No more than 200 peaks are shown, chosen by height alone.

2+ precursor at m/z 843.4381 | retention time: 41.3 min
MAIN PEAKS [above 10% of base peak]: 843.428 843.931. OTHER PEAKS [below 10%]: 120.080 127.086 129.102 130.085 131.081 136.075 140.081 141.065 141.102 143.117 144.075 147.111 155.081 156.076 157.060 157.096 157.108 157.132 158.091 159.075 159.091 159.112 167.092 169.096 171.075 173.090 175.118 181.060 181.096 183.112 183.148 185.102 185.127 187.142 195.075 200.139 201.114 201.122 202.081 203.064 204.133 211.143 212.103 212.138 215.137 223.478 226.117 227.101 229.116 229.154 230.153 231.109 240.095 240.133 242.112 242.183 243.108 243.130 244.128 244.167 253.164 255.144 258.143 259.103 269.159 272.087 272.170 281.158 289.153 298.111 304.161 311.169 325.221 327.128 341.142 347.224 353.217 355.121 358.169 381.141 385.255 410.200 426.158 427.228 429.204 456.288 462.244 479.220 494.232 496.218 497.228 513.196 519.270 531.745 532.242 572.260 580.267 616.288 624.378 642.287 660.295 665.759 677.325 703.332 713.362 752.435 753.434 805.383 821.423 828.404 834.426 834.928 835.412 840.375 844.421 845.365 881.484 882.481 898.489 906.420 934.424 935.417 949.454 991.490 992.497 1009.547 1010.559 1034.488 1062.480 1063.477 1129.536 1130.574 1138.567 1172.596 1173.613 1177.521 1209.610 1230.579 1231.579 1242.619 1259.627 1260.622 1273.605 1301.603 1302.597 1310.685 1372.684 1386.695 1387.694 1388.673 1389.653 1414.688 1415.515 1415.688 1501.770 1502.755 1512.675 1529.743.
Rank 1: (fo)-RIESYQEGAPAAIPR, 90%
Mods: formylation on the N-terminus | Molecular formula: C73H116N22O24 | Error: +5.0 ppm | Cleavages seen: 14 of 14 | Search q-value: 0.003 | From protein: Carbonic anhydrase (CA, Q945G8) | Location: 225-239 | Organism: Phaeodactylum tricornutum | Precursor neutral mass: 1684.862 Da
Interpreted peaks: 136.08 immonium Y, 141.10 int. AP-CO, 157.11 a1, 157.13 int. AI-CO, 158.09 y1-NH3, 169.10 int. AP, 175.12 y1, 183.15 int. IP-CO, 185.10 b1, 185.13 int. AI, 211.14 int. IP, 215.14 int. IE-CO, 226.12 int. GAP, 240.13 int. APA, 243.13 int. IE, 255.14 y2-NH3, 272.17 y2, 281.16 b2-NH3, 311.17 int. APAA, 353.22 int. PAAI, 385.26 y3, 410.20 b3-NH3, 427.23 b3, 456.29 y4, 496.22 b8++, 497.23 b4-NH3, 531.75 b9++, 532.24 b9++ M+1, 580.27 b10++, 624.38 y6, 660.30 b5-NH3, 677.33 b5, 752.44 y8, 753.43 y8 M+1, 805.38 b6, 834.43 p-H2O++, 834.93 p-H2O++ M+1, 843.43 p++, 843.93 p++ M+1, 881.48 y9, 882.48 y9 M+1, 934.42 b7, 1009.55 y10, 1010.56 y10 M+1, 1034.49 a9, 1062.48 b9, 1063.48 b9 M+1, 1172.60 y11, 1230.58 b11, 1231.58 b11 M+1, 1242.62 y12-NH3, 1259.63 y12, 1260.62 y12 M+1, 1273.61 a12, 1301.60 b12, 1302.60 b12 M+1, 1386.70 a13, 1387.69 a13 M+1, 1388.67 y13, 1414.69 b13, 1415.69 b13 M+1, 1501.77 y14

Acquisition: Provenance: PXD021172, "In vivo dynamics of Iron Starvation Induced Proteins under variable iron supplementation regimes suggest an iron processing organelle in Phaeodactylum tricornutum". The specimen is from Phaeodactylum tricornutum. The sample: material: cells. Digested with trypsin. Instrument of acquisition: Q Exactive Plus.